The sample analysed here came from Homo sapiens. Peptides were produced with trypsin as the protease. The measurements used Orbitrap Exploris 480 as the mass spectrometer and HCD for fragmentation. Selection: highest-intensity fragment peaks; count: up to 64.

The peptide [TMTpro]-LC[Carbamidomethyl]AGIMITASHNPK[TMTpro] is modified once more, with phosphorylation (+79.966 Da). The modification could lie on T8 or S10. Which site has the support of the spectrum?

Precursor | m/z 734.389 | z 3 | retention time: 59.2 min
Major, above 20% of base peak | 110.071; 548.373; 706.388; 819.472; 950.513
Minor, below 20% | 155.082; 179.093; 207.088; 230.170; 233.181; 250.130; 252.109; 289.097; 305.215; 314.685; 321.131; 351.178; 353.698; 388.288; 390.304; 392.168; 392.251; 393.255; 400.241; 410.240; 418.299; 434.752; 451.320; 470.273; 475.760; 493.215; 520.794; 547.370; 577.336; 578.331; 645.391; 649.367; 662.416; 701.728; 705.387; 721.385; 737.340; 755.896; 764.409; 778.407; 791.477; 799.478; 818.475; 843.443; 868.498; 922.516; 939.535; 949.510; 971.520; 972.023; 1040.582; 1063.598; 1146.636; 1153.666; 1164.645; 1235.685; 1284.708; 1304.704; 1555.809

Ion(s) b8 at 1164.645 and b9 at 1235.685: match for S10, no match for T8. The modification is assigned to S10: [TMTpro]-LC[Carbamidomethyl]AGIMITAS[Phospho]HNPK[TMTpro].

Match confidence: 0.99
Peaks accounted for:
110.071 imm(H)
252.109 HN internal
289.097 C[Carbamidomethyl]AG internal
305.215 whole tag
390.304 a1
400.241 y4++
418.299 b1
434.752 y5-H3PO4++
451.320 y1
470.273 y6-H3PO4++
520.794 y7-H3PO4++
548.373 y2
577.336 y8-H3PO4++
578.331 b2
645.391 y3-NH3
649.367 b3
662.416 y3
701.728 prec-H3PO4+++
706.388 b4
721.385 b11-H3PO4++
778.407 b12-H3PO4++
791.477 a5
799.478 y4
819.472 b5
843.443 y13-H3PO4++
868.498 y5-H3PO4
922.516 a6
939.535 y6-H3PO4
950.513 b6
1040.582 y7-H3PO4
1063.598 b7
1146.636 b8-H2O
1153.666 y8-H3PO4
1164.645 b8
1235.685 b9
1284.708 y9-H3PO4
1304.704 b10-H3PO4
1555.809 b12-H3PO4